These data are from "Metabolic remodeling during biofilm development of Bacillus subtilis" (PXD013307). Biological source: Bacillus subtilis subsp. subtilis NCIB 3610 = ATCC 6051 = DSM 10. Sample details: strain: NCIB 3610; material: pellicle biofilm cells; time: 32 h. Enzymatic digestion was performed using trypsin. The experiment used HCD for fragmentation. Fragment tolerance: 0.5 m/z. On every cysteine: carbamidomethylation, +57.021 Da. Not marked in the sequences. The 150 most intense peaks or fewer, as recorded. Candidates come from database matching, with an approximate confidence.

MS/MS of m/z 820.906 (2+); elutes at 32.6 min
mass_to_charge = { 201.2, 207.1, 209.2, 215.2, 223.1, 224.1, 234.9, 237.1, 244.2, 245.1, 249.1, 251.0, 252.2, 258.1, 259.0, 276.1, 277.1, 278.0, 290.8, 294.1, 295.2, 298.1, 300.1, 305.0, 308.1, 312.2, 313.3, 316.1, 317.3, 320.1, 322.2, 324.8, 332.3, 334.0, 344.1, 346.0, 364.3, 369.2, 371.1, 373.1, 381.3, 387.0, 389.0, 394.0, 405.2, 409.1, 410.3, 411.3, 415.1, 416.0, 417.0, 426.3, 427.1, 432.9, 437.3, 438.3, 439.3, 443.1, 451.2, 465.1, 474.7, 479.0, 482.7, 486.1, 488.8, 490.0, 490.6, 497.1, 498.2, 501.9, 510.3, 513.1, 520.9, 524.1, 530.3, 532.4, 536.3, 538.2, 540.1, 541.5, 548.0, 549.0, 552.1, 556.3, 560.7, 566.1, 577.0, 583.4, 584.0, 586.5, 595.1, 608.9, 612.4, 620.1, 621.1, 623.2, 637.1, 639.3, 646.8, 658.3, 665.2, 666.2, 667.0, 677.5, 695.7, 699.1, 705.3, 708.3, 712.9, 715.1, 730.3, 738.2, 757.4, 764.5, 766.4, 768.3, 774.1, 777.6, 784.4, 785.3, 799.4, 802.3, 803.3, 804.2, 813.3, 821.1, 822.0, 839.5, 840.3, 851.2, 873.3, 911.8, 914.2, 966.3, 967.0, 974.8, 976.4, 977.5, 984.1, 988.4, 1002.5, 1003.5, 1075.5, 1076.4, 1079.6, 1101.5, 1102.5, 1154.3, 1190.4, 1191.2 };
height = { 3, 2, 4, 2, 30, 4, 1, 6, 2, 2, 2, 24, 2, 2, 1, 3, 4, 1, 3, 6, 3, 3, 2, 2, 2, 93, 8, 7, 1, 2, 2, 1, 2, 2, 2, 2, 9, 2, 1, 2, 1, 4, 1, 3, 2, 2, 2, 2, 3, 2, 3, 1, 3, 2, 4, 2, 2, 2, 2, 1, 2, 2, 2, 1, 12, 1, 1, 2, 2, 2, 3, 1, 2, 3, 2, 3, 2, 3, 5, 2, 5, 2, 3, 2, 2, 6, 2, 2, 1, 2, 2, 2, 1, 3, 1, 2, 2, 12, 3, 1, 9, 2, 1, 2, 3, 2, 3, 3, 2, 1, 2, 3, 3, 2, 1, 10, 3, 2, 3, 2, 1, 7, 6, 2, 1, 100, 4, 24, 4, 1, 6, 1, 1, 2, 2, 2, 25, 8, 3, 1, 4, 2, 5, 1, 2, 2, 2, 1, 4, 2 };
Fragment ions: y2+ at 312.2, y3+ at 427.1, y4+ at 540.1, y5+ at 639.3, y6+ at 768.3, y7+ at 839.5, y8+ at 976.4, y8++ at 488.8, y9+ at 1075.5, b2+ at 251.0, b4+ at 451.2, b5+ at 566.1, b6+ at 665.2, b7+ at 802.3, b8+ at 873.3, b9+ at 1002.5, b10+ at 1101.5, y2-H2O+ at 294.1, y3-H2O+ at 409.1, b3-H2O+ at 346.0, b7-H2O+ at 784.4, a2+ at 223.1, b6+ 13C at 666.2, y8+ 13C at 977.5, b9+ 13C at 1003.5, y9+ 13C at 1076.4, b10+ 13C at 1102.5
Call: SYLSDVHAEVIDHR, 99%
Modified residues: none | Elemental formula: C71H109N21O24 | Theoretical neutral mass: 1639.7954 Da | Bonds covered: 10 of 13 | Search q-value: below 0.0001 | Protein: 5-amino-6-(5-phospho-D-ribitylamino)uracil phosphatase YitU (yitU, P70947) | Residues: 166-179 | Species: Bacillus subtilis | Measured neutral mass: 1639.797 Da | Order not fixed by the main ion series: S1-Y2, L3-S4, H13-R14